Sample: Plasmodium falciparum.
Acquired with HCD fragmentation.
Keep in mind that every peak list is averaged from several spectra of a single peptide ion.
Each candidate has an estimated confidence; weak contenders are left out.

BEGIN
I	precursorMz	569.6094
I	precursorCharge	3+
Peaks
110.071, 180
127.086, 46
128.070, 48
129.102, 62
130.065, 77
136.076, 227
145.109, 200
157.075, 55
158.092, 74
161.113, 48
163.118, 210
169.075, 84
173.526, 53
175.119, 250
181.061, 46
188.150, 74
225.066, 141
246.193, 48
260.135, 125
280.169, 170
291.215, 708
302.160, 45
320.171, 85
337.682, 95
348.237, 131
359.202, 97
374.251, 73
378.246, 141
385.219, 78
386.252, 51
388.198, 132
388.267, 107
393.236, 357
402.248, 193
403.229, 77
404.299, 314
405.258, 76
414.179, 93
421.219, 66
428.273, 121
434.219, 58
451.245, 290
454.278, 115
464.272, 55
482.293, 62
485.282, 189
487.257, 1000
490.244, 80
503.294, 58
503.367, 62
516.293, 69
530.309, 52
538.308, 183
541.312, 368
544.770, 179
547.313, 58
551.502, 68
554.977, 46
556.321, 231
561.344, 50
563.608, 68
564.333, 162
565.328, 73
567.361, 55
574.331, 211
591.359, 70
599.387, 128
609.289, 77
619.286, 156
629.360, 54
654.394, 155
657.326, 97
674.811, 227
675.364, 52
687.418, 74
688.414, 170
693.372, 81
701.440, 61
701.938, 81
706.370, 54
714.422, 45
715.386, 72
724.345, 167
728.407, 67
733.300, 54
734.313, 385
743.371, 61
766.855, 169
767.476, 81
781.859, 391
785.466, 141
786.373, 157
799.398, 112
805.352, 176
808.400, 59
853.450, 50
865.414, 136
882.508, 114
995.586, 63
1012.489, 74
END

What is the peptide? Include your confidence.
1. (+144.10)-DVMEDAVEDRLDR | 99%

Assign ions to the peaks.
- 145.11: tag ion
- 158.09: y1-NH3
- 175.12: y1
- 260.14: b1
- 280.17: y4 2+
- 337.68: y5 2+
- 359.20: b2
- 385.22: y3-H2O
- 403.23: y3
- 487.26: y8 2+
- 490.24: b3
- 541.31: y4-H2O
- 544.77: y9 2+
- 563.61: parent-H2O 3+
- 609.29: y10 2+
- 619.29: b4
- 657.33: y5-NH3
- 674.81: y11 2+
- 724.35: y12 2+
- 734.31: b5
- 766.86: b12 2+
- 786.37: y6-NH3
- 805.35: b6